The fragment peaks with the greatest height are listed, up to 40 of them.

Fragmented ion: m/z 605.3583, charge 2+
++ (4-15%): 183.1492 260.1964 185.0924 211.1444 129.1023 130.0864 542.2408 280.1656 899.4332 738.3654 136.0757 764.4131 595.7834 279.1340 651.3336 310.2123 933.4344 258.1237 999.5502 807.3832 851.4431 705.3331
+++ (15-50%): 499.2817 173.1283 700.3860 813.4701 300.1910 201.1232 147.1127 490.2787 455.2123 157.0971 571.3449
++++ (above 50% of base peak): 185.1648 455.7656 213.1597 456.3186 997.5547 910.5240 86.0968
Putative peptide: VLSPLEDPVIK
How sure: moderate, 80%
Alternatives: VISPLEDPVIK, very weak, 20%
Neutral mass: 1208.702 Da
Matched peaks under the best match:
86.0968: Imm-L/I
129.1023: y1-H2O
130.0864: y1-NH3
147.1127: y1
157.0971: internal SP-CO
173.1283: internal LS-CO
183.1492: internal PL-CO
185.0924: internal SP
185.1648: a2
201.1232: internal LS
211.1444: internal PL
213.1597: b2
260.1964: y2
300.1910: b3
310.2123: internal PVI
455.2123: internal PLED
455.7656: y8++
456.3186: y4
490.2787: y9-H2O++
499.2817: y9++
571.3449: y5
651.3336: internal PLEDPV
700.3860: y6
813.4701: y7
851.4431: b8
910.5240: y8
997.5547: y9

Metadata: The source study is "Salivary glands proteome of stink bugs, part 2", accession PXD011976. Species sampled: Nezara viridula. Proteolysis: trypsin. The peptides were measured on Q Exactive Plus.